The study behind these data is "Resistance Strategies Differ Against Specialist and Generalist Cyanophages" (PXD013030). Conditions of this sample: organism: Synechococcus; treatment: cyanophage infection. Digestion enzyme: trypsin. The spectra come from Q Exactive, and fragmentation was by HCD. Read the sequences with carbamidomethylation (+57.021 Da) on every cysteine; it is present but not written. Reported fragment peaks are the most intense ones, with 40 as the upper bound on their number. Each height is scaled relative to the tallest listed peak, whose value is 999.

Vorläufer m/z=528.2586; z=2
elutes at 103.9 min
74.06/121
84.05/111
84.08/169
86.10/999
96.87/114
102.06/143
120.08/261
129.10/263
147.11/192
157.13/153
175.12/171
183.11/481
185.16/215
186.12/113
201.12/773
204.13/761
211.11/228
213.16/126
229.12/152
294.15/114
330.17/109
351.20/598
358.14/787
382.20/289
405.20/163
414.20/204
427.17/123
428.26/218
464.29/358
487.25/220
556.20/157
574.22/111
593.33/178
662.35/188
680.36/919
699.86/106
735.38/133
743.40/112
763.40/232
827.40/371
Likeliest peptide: EVM[Oxidation]SELFGK
Assignment confidence: 0.99
Alternatives: nothing close
Calculated monoisotopic mass: 1054.5005 Da
Precursor error: +2.0 ppm
Intensity explained: 77%
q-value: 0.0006
Precursor neutral mass: 1054.503 Da
Interpreted peaks: 84.05 (imm. E-H2O), 84.08 (imm. K-NH3), 86.10 (imm. L/I), 102.06 (a1), 120.08 (imm. F), 129.10 (y1-H2O), 147.11 (y1), 186.12 (y2-H2O), 201.12 (a2), 204.13 (y2), 211.11 (b2-H2O), 229.12 (b2), 330.17 (internal-SEL), 351.20 (y3), 358.14 (b3-H2O), 382.20 (y7-CH4SO^2), 405.20 (y7-H2O^2), 414.20 (y7^2), 464.29 (y4), 574.22 (b5-H2O), 593.33 (y5), 662.35 (y6-H2O), 680.36 (y6), 763.40 (y7-CH4SO), 827.40 (y7)